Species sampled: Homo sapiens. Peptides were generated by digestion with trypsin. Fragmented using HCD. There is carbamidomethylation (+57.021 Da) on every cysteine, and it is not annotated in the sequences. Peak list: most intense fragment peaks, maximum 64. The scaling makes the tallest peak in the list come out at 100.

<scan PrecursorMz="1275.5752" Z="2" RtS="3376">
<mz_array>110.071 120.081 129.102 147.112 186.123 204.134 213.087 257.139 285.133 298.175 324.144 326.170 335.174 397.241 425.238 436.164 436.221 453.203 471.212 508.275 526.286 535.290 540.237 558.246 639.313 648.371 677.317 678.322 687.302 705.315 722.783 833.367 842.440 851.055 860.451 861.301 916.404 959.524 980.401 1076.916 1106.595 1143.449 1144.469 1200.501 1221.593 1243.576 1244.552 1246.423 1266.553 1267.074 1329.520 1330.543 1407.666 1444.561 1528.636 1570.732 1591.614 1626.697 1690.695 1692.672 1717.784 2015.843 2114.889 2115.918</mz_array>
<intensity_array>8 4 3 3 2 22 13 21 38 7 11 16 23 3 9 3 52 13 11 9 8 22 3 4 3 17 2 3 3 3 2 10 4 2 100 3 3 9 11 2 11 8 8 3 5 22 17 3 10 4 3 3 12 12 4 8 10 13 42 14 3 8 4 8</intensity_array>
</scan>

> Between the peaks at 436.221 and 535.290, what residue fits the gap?
The residue matching the gap of 99.069 is valine (V), residue mass 99.068.

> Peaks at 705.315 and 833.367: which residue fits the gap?
Gap of 128.052 observed, consistent with residue mass 128.059 for glutamine (Q).

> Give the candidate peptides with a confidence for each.
- HFWSFQM[Oxidation]YGEDFVPDIVTMGK (prob. 0.99)

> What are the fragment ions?
147.11 → y1
204.13 → y2
335.17 → y3
436.22 → y4
535.29 → y5
648.37 → y6
860.45 → y8
959.52 → y9
1106.60 → y10
1407.67 → y13
1570.73 → y14
1717.78 → y15
285.13 → b2
471.21 → b3
558.25 → b4
705.32 → b5
833.37 → b6
980.40 → b7
1143.45 → b8
1200.50 → b9
1329.52 → b10
1444.56 → b11
722.78 → b11(2+)
1591.61 → b12
1690.70 → b13
2015.84 → b16
2114.89 → b17
129.10 → y1-18
186.12 → y2-18
842.44 → y8-18
453.20 → b3-18
540.24 → b4-18
687.30 → b5-18
916.40 → b7-64
1626.70 → b13-64
257.14 → a2
677.32 → a5
1243.58 → precursor-64(2+)
1266.55 → precursor-18(2+)
1267.07 → precursor-17(2+)
213.09 → internal PD
326.17 → internal PDI
425.24 → internal VPDI
526.29 → internal PDIVT
110.07 → Imm-H
120.08 → Imm-F

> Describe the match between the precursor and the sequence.
Computed m/z 1275.5771, giving -1.5 ppm error.

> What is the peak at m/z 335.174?
m/z 335.174 is assigned as y3, that is, the last 3 residues (MGK), charge 1+.